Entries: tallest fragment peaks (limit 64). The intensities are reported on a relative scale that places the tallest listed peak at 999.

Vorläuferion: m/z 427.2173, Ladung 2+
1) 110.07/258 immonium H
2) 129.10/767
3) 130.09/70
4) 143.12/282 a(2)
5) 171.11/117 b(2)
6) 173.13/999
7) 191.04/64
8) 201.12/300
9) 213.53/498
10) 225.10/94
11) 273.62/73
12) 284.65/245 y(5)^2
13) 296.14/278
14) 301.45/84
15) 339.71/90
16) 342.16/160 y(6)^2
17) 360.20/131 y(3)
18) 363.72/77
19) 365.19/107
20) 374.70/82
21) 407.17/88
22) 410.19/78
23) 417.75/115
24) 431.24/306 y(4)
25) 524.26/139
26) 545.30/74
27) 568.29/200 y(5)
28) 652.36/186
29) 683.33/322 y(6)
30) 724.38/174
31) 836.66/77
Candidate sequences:
#1 AVDHAANR - 0.95
Modifications: none | Explained intensity: 31% | From protein: Very long-chain specific acyl-CoA dehydrogenase, mitochondrial (acadvl, A0AB32TU96) | Protein positions: 364-371 | Measured neutral mass: 852.420 Da

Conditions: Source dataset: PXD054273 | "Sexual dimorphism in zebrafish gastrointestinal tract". Sample origin: Danio rerio. Recorded for this sample: material: gastrointestinal tract. The protease here was trypsin. Peptides were fragmented with HCD and the spectra were recorded on Q Exactive HF.